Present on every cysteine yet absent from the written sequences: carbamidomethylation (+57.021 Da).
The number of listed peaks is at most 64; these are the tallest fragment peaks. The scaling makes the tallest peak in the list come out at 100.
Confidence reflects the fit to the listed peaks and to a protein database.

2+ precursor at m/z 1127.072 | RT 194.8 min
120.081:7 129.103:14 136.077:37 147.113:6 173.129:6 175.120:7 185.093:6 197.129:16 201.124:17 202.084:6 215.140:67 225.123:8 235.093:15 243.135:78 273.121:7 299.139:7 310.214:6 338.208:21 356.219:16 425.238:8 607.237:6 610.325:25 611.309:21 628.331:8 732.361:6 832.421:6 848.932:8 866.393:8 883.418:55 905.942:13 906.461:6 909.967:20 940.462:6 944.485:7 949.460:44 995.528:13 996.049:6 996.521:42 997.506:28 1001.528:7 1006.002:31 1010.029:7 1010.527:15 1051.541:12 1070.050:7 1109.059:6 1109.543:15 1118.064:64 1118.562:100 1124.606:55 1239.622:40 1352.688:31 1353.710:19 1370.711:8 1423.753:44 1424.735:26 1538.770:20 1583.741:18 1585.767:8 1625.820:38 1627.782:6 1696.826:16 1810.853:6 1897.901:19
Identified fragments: imm. Y = 136.08 | int. IS-CO = 173.13 | int. IS = 201.12 | int. SN = 202.08 | a2 = 215.14 | b2-H2O = 225.12 | y2 = 235.09 | b2 = 243.14 | int. SNA = 273.12 | b3-H2O = 338.21 | b3 = 356.22 | b4-H2O = 425.24 | b6-H2O = 610.33 | b6-NH3 = 611.31 | b6 = 628.33 | y15++ = 848.93 | y7-NH3 = 866.39 | y7 = 883.42 | y16++ = 905.94 | b16++ = 909.97 | y17-H2O++ = 940.46 | b17-H2O++ = 944.49 | y17++ = 949.46 | y18-NH3++ = 997.51 | b18-NH3++ = 1001.53 | y18++ = 1006.00 | b18++ = 1010.03 | b18++ iso1 = 1010.53 | b19-H2O++ = 1051.54 | precursor-H2O++ = 1118.06 | precursor-NH3++ = 1118.56 | y9 = 1124.61 | y10 = 1239.62 | y11 = 1352.69 | b13-NH3 = 1353.71 | b13 = 1370.71 | y12 = 1423.75 | y13 = 1538.77 | y14 = 1625.82 | y15 = 1696.83 | y16 = 1810.85 | y17 = 1897.90
Possible identities:
1. ELISNASDALDKIRYESLTD 99%
Modified residues: none
Elemental formula: C96H157N25O37
Bond coverage: 13 of 19

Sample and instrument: The analysed material came from Homo sapiens. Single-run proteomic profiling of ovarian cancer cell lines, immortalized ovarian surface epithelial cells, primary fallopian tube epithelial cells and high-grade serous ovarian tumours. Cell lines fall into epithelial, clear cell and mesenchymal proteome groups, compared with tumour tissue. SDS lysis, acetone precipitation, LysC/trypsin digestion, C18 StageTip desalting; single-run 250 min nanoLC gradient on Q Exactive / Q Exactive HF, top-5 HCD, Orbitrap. Sample conditions: material: cell line; strain: IOSE397. Dissociation method: HCD.